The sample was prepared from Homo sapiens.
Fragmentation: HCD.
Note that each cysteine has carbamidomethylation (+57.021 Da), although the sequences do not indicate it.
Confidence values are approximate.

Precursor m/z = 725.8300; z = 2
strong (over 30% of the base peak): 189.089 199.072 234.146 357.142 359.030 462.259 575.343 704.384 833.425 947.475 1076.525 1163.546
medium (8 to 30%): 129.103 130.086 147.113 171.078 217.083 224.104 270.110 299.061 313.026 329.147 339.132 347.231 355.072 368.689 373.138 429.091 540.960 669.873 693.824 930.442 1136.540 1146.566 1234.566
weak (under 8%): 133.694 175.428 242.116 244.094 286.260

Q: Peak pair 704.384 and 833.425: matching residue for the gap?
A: The residue matching the gap of 129.041 is glutamate (E), residue mass 129.043.

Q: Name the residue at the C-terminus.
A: K = lysine.

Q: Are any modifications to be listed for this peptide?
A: No, none.

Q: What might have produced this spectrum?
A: ESASENEEIDISK - 0.90

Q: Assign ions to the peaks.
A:
y1: 147.113
y2: 234.146
y3: 347.231
y4: 462.259
y5: 575.343
y6: 704.384
y7: 833.425
y8: 947.475
y9: 1076.525
y10: 1163.546
y11: 1234.566
b2: 217.083
y1-H2O: 129.103
y1-NH3: 130.086
y8-NH3: 930.442
b2-H2O: 199.072
b3-H2O: 270.110
b4-H2O: 357.142
a2: 189.089
internal EN: 244.094
internal ENE: 373.138

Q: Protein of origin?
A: Protein furry homolog-like (FRYL, O94915), residues 2883 to 2895.